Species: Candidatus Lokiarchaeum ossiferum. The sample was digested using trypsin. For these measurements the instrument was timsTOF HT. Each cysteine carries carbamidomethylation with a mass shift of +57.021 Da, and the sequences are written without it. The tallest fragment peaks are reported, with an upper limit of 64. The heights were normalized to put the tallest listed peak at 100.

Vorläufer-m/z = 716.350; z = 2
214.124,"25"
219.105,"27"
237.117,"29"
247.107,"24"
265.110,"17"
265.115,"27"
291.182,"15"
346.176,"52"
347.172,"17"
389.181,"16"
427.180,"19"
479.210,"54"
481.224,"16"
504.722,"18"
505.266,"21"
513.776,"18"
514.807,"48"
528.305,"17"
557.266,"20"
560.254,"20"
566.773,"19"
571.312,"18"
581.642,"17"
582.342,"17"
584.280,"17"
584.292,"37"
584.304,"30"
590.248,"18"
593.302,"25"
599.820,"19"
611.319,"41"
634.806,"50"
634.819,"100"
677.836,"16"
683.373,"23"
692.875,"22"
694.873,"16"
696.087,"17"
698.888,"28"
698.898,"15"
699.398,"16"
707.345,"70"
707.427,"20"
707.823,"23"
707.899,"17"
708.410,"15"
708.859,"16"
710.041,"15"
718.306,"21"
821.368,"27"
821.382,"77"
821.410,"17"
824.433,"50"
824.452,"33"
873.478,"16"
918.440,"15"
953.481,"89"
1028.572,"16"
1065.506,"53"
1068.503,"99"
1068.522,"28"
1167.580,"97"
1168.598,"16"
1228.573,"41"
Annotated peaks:
mz,ion
247.107,b2-18
265.115,b2
346.176,b3-18
479.210,b4
584.292,y10^2+
590.248,b5-18
611.319,y5
634.819,y11^2+
707.345,prec-18^2+
707.823,prec-17^2+
821.382,b7
824.433,y7
918.440,b8
953.481,y8
1065.506,b9
1068.503,y9
1167.580,y10
1228.573,b10
ID: YTVDEGRPFYGK
Confidence: 0.99
Elemental formula: C66H94N16O20; Protein's organism: Candidatus Lokiarchaeum; Neutral mass: 1430.685 Da